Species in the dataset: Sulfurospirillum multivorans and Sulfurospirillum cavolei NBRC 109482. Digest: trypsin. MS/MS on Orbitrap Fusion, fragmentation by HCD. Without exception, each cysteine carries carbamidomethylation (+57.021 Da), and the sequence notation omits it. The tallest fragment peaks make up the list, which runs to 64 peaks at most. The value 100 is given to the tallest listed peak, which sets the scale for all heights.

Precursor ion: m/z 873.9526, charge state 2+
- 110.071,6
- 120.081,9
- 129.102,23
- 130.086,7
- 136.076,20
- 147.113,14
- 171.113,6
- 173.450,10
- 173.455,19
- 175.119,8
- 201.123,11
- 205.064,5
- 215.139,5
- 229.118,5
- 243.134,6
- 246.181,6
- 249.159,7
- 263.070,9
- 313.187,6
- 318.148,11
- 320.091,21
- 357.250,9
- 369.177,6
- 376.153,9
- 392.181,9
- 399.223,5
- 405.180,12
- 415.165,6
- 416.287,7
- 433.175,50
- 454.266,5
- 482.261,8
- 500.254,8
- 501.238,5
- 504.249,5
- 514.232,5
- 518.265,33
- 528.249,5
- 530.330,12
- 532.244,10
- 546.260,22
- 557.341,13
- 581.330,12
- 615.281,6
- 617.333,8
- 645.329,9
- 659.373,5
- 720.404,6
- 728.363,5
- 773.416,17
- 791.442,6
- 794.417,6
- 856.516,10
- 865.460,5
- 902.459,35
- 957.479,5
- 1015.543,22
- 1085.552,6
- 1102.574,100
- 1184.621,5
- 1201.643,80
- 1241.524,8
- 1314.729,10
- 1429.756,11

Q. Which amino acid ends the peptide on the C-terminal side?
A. Lysine, symbol K.

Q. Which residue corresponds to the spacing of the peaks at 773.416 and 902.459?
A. The gap amounts to 129.043; the matching residue is glutamate (E) at residue mass 129.043.

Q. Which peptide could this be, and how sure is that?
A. LGM[Oxidation]DIVSIENENGLVK - 99%

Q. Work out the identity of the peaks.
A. 129.102: y1-H2O+, 130.086: y1-NH3+, 147.113: y1+, 171.113: b2+, 201.123: internal SI, 205.064: internal GM[Oxidation], 215.139: internal IE-CO, 229.118: internal DI, 243.134: internal IE, 246.181: y2+, 263.070: internal M[Oxidation]D, 318.148: b3+, 320.091: internal GM[Oxidation]D, 369.177: b4-CH4SO+, 376.153: internal M[Oxidation]DI, 405.180: a4+, 415.165: b4-H2O+, 416.287: y4+, 433.175: b4+, 482.261: b5-CH4SO+, 518.265: a5+, 528.249: b5-H2O+, 530.330: y5+, 546.260: b5+, 581.330: b6-CH4SO+, 617.333: a6+, 645.329: b6+, 659.373: y6+, 773.416: y7+, 902.459: y8+, 1015.543: y9+, 1085.552: y10-NH3+, 1102.574: y10+, 1184.621: y11-NH3+, 1201.643: y11+, 1314.729: y12+, 1429.756: y13+

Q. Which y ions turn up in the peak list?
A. y1, y2, y4, y5, y6, y7, y8, y9, y10, y11, y12 and y13.